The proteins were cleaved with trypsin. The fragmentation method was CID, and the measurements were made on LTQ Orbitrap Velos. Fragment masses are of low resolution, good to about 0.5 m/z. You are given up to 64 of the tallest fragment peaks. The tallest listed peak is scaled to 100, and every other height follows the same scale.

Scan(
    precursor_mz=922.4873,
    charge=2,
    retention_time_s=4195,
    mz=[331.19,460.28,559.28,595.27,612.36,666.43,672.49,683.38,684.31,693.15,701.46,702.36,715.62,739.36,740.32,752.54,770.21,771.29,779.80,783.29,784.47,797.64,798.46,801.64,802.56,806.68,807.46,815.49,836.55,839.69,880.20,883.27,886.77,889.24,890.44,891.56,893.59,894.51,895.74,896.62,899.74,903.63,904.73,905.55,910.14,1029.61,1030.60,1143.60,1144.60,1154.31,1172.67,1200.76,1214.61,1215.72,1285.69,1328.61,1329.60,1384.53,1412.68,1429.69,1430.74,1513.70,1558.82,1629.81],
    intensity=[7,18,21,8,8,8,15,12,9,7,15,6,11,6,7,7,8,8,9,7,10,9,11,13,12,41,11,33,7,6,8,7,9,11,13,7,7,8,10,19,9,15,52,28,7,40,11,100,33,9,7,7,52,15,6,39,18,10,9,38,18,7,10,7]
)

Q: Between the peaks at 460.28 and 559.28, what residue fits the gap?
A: Gap of 99.00 observed, consistent with residue mass 99.07 for valine (V).

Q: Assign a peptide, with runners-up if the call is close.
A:
1. TLAETNANLDEIVELAK: 0.99

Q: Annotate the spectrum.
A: 331.19 (y3), 460.28 (y4), 559.28 (y5), 672.49 (y6), 801.64 (y7), 1029.61 (y9), 1143.60 (y10), 1214.61 (y11), 1328.61 (y12), 1429.69 (y13), 715.62 (y13++), 1558.82 (y14), 779.80 (y14++), 1629.81 (y15), 701.46 (b7), 1172.67 (b11), 1285.69 (b12), 1384.53 (b13), 1513.70 (b14), 783.29 (y7-H2O), 784.47 (y7-NH3), 1412.68 (y13-NH3), 806.68 (y15-H2O++), 612.36 (b6-H2O), 683.38 (b7-H2O), 798.46 (b8-NH3), 815.49 (b8 or y15++), 702.36 (b7 iso1), 1030.60 (y9 iso1), 1144.60 (y10 iso1), 1215.72 (y11 iso1), 1329.60 (y12 iso1), 1430.74 (y13 iso1)